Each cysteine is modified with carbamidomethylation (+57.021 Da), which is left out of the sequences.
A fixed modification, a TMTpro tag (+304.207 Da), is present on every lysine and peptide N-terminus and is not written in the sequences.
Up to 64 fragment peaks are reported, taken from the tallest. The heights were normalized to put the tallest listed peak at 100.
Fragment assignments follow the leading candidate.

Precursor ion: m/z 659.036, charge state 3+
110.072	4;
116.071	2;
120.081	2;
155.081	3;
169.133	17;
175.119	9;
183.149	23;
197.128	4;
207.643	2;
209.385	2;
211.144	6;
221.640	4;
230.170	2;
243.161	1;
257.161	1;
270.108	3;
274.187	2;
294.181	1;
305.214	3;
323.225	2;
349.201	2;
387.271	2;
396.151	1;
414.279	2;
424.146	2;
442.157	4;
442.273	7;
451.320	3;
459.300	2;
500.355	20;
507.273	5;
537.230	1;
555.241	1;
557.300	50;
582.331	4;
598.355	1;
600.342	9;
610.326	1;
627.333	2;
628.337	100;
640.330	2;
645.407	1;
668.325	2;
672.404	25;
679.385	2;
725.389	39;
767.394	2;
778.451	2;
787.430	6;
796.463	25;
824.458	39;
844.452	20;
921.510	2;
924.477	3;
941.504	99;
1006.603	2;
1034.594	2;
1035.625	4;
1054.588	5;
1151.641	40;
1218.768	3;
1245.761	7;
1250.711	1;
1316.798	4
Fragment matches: imm H (110.072); int(PG) (155.081); int(PV-CO) (169.133); y1 (175.119); int(PL-CO) (183.149); int(PV) (197.128); int(PL) (211.144); b1^2+ (221.640); y2-NH3 (257.161); int(PGD) (270.108); y2 (274.187); int(PVP) (294.181); whole tag (305.214); y3 (387.271); a1 (414.279); int(PGDGD) (442.157); b1 (442.273); y4 (500.355); int(PGDGDL) (555.241); b2 (557.300); y5-NH3 (598.355); a3 (600.342); b3-H2O (610.326); b3 (628.337); y6 (672.404); b4 (725.389); y7 (787.430); a5 (796.463); b5 (824.458); y8 (844.452); b6 (921.510); y9-NH3 (924.477); y9 (941.504); a7 (1006.603); b7 (1034.594); y10 (1054.588); y11 (1151.641); y12 (1250.711)
Sequence: HDAPVPLPGDGDLLVR
Estimated probability: 0.99
Calculated mass: 1974.0859 Da
Share of listed intensity explained: 90%
Bonds covered: 14 of 15
Protein: 15-oxoprostaglandin 13-reductase (ZADH2, A0A9F2NB00)
Residues: 89-104
Stretches of unproven order: G11-D12

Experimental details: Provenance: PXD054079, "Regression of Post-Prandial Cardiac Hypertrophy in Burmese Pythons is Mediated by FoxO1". Material from Python bivittatus was analysed. The sample: material: heart ventricle tissue; mixed: pooled feeding timepoints (TMT multiplex). Proteolysis: trypsin. Spectrometer: Q Exactive HF-X. Charge deconvolution was applied to those fragments whose charge was readable.